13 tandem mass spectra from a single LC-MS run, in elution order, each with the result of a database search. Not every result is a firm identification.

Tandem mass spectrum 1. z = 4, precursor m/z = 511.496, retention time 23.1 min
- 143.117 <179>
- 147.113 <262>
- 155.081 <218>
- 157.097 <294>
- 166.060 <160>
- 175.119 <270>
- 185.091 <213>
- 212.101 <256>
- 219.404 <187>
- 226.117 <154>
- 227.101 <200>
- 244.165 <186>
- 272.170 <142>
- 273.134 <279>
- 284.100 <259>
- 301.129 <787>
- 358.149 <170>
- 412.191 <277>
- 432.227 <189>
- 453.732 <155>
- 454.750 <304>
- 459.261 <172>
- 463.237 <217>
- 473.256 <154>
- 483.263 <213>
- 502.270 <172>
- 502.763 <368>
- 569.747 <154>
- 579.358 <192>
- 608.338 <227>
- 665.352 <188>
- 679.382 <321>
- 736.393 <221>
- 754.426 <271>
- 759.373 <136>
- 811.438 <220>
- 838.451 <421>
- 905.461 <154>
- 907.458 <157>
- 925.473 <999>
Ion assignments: -
Ranking: no confident match

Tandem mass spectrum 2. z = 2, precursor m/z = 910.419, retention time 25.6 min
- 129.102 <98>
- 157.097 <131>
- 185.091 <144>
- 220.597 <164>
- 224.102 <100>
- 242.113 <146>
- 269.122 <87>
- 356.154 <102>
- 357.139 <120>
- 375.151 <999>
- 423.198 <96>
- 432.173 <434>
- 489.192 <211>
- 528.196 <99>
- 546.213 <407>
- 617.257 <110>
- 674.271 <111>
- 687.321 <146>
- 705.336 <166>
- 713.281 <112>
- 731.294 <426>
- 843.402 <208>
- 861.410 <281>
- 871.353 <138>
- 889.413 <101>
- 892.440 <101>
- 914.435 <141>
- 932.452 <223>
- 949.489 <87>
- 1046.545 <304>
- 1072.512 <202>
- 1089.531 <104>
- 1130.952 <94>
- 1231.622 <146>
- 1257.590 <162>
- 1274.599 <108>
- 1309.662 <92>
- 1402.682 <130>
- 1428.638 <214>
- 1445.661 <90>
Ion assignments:
  375.151 y4
  432.173 y5
  489.192 y6
  546.213 y7
  617.257 y8
  674.271 y9
  731.294 y10
  423.198 b6
  705.336 b10
  861.410 b12
  932.452 b13
  1089.531 b14
  1274.599 b17
  1445.661 b20
  357.139 y4-H2O
  528.196 y7-H2O
  713.281 y10-H2O
  871.353 y11-NH3
  687.321 b10-H2O
  843.402 b12-H2O
  914.435 b13-H2O
  1072.512 b14-NH3
  1257.590 b17-NH3
  1428.638 b20-NH3
  129.102 internal-GV-CO
  157.097 internal-GV
  185.091 internal-PS
  224.102 internal-GPS-H2O
  242.113 internal-GPS
  269.122 internal-GPGG
Ranking:
1) GPGPGGPGGAGVAR[+0.9840]GGAGGGPSGD (confidence 40%)
2) something else (confidence 60%)

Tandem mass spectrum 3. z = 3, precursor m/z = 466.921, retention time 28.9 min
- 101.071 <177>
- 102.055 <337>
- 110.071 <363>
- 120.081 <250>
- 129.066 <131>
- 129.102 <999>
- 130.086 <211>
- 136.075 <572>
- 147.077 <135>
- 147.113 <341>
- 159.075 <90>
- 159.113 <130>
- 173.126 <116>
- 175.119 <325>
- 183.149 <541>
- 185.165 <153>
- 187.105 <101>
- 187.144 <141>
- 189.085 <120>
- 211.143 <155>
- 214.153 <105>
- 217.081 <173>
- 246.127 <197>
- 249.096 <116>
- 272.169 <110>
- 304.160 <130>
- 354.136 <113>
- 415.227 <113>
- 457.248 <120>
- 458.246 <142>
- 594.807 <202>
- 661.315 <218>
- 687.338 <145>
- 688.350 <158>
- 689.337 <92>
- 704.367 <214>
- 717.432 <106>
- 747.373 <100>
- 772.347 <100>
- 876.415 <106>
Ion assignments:
  147.113 y1
  594.807 y10++
  211.143 b2
  129.102 y1-H2O
  130.086 y1-NH3
  183.149 a2
  101.071 imm. Q
  102.055 imm. E
Ranking:
1) PLPSKETIEQEK (confidence 85%)
2) something else (confidence 15%)
Formula: C61H103N15O22
Organism: Homo sapiens
Specificity: one end was not made by the enzyme

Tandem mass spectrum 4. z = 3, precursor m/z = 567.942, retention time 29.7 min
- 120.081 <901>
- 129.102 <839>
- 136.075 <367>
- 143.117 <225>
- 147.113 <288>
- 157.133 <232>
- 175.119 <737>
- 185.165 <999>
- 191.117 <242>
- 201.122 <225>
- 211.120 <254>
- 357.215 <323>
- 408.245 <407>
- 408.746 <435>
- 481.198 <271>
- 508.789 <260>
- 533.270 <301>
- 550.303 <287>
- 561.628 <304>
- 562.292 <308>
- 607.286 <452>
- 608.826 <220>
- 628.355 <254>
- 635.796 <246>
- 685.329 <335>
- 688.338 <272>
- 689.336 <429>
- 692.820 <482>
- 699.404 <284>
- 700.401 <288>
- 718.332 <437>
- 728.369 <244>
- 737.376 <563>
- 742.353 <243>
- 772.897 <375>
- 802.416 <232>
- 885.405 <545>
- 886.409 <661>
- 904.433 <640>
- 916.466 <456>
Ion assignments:
  175.119 y1
  718.332 y6
  904.433 y8
  885.405 b9
  143.117 a1
Ranking:
1) [+57.0215]-LVGGPMDASVEEEGVR (confidence 35%)
2) LVGGPM[+57.0215]DASVEEEGVR (confidence 5%)
3) something else (confidence 60%)
Same sequence; the site is what is uncertain.

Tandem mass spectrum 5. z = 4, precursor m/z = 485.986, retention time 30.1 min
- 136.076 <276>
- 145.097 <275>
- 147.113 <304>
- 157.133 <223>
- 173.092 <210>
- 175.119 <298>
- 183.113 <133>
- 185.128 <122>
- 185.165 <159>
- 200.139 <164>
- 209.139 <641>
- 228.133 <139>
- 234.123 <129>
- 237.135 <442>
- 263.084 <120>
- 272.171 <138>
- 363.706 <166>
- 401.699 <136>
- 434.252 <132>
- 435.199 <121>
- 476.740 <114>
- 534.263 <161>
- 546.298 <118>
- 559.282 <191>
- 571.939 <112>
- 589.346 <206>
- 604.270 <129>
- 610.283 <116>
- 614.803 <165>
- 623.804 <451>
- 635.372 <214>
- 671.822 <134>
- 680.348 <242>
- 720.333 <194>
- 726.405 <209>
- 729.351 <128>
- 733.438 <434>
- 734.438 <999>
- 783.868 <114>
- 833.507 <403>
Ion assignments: -
Ranking: unassigned

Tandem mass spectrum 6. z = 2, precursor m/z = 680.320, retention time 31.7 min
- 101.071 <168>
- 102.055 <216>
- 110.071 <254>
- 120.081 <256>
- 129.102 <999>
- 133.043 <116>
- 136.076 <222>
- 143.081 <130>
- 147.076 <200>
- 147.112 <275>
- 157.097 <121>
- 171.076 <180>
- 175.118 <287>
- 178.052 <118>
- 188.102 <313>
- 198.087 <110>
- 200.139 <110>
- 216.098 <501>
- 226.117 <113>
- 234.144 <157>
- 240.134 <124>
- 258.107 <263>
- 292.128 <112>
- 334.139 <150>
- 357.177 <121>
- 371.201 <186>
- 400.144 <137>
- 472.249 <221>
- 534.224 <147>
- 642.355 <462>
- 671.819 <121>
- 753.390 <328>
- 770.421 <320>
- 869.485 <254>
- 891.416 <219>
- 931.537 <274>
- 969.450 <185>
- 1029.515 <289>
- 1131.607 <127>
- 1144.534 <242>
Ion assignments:
  147.112 y1
  234.144 y2
  371.201 y3
  472.249 y4
  642.355 y6
  770.421 y7
  869.485 y8
  1029.515 y9
  1144.534 y10
  216.098 b2
  129.102 y1-H2O
  753.390 y7-NH3
  198.087 b2-H2O
  188.102 a2
  671.819 prec-NH3++
  101.071 imm. Q
  110.071 imm. H
  133.043 imm. C(cam)
Ranking:
1) NTDC[+57.0215]VQGLTHSK (confidence 99%)
Formula: C54H90N18O21S
Organism: Homo sapiens
Specificity: one end was not made by the enzyme

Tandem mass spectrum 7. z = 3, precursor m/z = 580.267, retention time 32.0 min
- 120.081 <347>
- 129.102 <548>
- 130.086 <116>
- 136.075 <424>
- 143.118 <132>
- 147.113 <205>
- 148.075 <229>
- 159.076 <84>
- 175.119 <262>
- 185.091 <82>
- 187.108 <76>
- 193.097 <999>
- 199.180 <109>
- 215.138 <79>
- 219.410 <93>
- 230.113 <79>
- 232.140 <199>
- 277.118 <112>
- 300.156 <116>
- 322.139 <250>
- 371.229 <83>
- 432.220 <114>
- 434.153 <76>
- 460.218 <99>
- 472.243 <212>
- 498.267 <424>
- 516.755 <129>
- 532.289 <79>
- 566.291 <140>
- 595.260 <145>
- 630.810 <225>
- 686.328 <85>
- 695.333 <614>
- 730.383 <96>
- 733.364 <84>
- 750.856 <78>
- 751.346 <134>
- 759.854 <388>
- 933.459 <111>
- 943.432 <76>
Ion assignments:
  175.119 y1
  232.140 y2
  432.220 y4
  460.218 y8++
  516.755 y9++
  566.291 y10++
  630.810 y11++
  695.333 y12++
  759.854 y13++
  686.328 y12-H2O++
  750.856 y13-H2O++
  751.346 y13-NH3++
  193.097 a1
  322.139 a2
  136.075 imm. Y
Ranking:
1) [+57.0215]-YEEEVLSREDAEGR (confidence 85%)
2) something else (confidence 15%)
Formula: C71H111N21O30
Organism: Homo sapiens

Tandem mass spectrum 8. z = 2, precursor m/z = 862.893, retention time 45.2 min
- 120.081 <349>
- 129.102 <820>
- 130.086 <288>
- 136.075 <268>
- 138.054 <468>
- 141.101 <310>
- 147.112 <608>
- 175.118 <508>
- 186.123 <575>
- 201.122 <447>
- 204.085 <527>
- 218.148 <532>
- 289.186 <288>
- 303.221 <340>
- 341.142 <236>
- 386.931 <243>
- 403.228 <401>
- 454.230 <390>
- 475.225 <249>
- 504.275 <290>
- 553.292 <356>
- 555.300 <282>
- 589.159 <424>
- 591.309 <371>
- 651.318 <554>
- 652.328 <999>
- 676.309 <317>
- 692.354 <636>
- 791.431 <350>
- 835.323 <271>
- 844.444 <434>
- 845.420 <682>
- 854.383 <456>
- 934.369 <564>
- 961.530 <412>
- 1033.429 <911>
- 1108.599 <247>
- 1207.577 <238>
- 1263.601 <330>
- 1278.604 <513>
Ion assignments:
  147.112 y1
  218.148 y2
  289.186 y3
  403.228 y4
  504.275 y5
  591.309 y6
  692.354 y7
  791.431 y8
  961.530 y10
  1108.599 y11
  934.369 b8
  1033.429 b9
  129.102 y1-H2O
  130.086 y1-NH3
  201.122 y2-NH3
  844.444 y9-H2O
  854.383 prec-NH3++
  120.081 imm. F
Ranking:
1) M[+15.9949]D[-18.0106]ENEFVAVTSTNAAK (confidence 30%)
2) M[+15.9949]DE[-18.0106]NEFVAVTSTNAAK (confidence 30%)
3) M[+15.9949]DENE[-18.0106]FVAVTSTNAAK (confidence 30%)
Same sequence; the site is what is uncertain.
Organism: Homo sapiens

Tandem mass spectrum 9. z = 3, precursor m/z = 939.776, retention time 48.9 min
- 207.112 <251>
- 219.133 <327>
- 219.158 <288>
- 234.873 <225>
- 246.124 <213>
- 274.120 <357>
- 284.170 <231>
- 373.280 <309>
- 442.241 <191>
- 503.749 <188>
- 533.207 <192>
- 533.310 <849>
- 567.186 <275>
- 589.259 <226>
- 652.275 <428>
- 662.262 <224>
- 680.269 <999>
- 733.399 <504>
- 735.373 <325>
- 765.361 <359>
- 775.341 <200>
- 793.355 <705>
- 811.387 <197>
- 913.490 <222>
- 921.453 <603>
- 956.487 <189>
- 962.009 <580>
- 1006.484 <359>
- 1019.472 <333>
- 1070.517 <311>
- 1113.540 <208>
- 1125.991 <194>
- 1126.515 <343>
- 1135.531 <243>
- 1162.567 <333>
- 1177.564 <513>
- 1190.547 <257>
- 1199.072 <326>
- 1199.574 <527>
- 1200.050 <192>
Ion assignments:
  284.170 y2
  442.241 y4
  733.399 y6
  1006.484 y9
  503.749 y9++
  1070.517 y20++
  1199.072 y23++
  1126.515 y21-NH3++
  1190.547 y23-NH3++
  207.112 a2
  1199.574 y23++ iso1
Ranking:
1) FSWGAEGQ[+0.9840]RPGFGYGGRASDYKSAHK (confidence 60%)
2) something else (confidence 40%)

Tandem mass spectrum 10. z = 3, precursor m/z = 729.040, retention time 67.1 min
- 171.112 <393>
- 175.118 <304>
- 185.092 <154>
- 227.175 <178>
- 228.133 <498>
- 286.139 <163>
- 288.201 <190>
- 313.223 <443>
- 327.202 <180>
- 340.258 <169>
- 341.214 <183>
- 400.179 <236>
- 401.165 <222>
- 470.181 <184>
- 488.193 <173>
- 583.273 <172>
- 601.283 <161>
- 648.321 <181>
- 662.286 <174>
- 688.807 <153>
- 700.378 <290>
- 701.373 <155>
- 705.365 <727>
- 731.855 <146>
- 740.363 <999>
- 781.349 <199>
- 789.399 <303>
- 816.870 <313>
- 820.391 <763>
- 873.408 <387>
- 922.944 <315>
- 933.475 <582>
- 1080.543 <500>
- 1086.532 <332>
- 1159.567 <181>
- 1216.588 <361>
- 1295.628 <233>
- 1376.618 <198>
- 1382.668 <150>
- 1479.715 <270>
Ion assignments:
  789.399 y6
  1159.567 y9
  1216.588 y10
  1376.618 y11
  688.807 y11++
  781.349 y13++
  816.870 y14++
  873.408 y15++
  922.944 y16++
  171.112 b2
  228.133 b3
  341.214 b4
  313.223 a4
  327.202 internal-GGIV
Ranking:
1) LGGIVLANAC[+57.0215]GPC[+57.0215]IGQWDRK (confidence 99%)
Formula: C94H153N29O27S2
Organism: Homo sapiens
Specificity: one end was not made by the enzyme

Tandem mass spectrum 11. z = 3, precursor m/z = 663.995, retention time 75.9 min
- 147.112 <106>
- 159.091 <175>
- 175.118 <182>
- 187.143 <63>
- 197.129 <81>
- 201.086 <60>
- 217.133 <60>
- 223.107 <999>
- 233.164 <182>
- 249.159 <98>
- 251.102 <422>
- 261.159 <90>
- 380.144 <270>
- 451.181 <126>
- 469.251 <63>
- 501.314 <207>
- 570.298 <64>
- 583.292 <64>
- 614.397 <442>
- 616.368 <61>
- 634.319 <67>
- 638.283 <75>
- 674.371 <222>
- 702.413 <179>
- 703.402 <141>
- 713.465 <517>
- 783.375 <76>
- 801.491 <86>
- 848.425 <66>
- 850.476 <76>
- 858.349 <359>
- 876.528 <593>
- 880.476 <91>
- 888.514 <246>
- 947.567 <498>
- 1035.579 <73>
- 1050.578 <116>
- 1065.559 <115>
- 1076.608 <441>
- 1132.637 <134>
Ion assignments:
  175.118 y1
  702.413 y6
  888.514 y8
  1035.579 y9
  1132.637 y10
  469.251 b4
  583.292 b5
  858.349 b7
Ranking:
1) [+57.0215]-RPSANC[+57.0215]DPFSVTEALIR (confidence 70%)
2) something else (confidence 30%)

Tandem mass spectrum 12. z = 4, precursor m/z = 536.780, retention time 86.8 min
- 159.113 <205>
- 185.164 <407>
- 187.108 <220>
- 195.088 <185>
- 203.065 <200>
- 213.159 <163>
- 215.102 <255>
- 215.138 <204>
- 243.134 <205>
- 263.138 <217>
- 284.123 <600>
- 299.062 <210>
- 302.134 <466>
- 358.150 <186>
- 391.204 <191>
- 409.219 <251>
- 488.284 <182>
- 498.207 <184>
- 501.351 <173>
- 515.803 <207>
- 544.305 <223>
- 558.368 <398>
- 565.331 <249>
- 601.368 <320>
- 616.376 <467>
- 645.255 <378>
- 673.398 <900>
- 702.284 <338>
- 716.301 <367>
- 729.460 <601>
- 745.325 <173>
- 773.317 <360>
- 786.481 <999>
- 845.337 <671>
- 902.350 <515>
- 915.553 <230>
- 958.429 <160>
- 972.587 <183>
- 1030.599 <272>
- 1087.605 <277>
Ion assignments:
  501.351 y4
  616.376 y5
  729.460 y6
  915.553 y8
  1030.599 y9
  515.803 y9++
  565.331 y10++
  645.255 b5
  702.284 b6
  773.317 b7
  902.350 b8
  498.207 b4-H2O
  745.325 a7
  284.123 internal-VDS-H2O
  302.134 internal-VDS
Ranking:
1) [+57.0215]-GHYTEGAELVDSVLDVVRK (confidence 25%)
2) GHYTE[+57.0215]GAELVDSVLDVVRK (confidence 15%)
3) GHYTEGAELVDSVLD[+57.0215]VVRK (confidence 10%)
4) GHYTEGAELVD[+57.0215]SVLDVVRK (confidence 10%)
5) something else (confidence 40%)
Same sequence; the site is what is uncertain.

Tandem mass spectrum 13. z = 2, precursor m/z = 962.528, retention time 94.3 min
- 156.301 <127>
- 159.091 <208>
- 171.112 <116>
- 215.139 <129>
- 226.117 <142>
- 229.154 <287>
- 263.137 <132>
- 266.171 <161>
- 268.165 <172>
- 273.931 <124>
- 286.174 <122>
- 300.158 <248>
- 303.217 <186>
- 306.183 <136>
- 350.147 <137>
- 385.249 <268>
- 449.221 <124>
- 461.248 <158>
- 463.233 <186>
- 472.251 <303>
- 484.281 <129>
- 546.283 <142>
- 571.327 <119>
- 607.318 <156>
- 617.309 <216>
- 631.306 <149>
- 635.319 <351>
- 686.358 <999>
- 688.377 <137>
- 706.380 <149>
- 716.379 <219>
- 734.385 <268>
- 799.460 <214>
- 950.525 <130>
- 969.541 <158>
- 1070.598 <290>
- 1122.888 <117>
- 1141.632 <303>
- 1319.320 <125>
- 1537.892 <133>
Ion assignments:
  461.248 y3
  686.358 y5
  799.460 y6
  969.541 y8
  1070.598 y9
  1141.632 y10
  571.327 y10++
  300.158 b3
  268.165 internal-LAT-H2O
  286.174 internal-LAT
  159.091 imm. W
Ranking:
1) IADLGEALATAVIPQWQK (confidence 90%)
Formula: C88H142N22O26
Organism: Homo sapiens
Specificity: one end was not made by the enzyme

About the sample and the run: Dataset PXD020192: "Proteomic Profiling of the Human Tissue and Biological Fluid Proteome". Sample species: Homo sapiens. The sample: material: frontal cortex; clinical group: normal. Enzymatic digestion was performed using trypsin. Acquisition details: instrument Q Exactive HF, fragmentation HCD.